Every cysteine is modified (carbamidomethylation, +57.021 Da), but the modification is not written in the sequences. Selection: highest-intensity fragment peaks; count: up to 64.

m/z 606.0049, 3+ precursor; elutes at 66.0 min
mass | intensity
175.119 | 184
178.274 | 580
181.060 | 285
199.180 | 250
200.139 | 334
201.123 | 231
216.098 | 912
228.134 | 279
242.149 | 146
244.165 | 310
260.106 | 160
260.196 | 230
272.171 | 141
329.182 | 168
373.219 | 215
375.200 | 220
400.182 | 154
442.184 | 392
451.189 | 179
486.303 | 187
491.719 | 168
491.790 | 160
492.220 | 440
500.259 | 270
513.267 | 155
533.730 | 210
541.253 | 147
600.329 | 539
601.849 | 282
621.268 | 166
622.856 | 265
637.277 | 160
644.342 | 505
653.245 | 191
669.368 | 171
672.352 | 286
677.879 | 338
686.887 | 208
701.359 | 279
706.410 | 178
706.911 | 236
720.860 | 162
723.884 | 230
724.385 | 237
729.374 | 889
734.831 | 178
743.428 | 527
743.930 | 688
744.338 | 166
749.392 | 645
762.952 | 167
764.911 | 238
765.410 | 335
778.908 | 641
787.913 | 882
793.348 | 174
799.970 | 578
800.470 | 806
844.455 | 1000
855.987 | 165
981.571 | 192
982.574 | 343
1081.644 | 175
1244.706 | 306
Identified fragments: 260.196 y2, 600.329 precursor-NH3(3+), 601.849 y10(2+), 672.352 b11(2+), 720.860 b12-NH3(2+), 723.884 y12(2+), 724.385 y12(2+)+i, 729.374 b12(2+), 778.908 b13(2+), 787.913 y13(2+), 844.455 y14(2+)
Proposed peptide: KLQEDLSREIMNVLK (prob. 0.99)
Elemental formula: C78H138N22O25S
Calculated monoisotopic mass: 1814.9924 Da
Error: +0.2 ppm
Backbone bonds with an ion: 7 of 14
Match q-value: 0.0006
Residues whose order the peaks leave open: E4-D5, L6-M11, L14-K15

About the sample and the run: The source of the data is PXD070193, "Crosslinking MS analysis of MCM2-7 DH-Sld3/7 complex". Sample source (organism): Saccharomyces cerevisiae. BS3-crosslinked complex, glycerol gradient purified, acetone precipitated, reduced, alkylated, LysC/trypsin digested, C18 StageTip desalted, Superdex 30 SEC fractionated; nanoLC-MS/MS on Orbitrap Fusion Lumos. Recorded for this sample: run type: fraction series; material: purified MCM2-7 double hexamer-Sld3/Sld7 protein complex; treatment: BS3 crosslinking; dose: 5 mM BS3; extract: tryptic peptides, size exclusion enriched crosslinked peptides; fraction: SEC fraction 10. Protein digestion was performed with trypsin. The measurements were made on Orbitrap Fusion Lumos.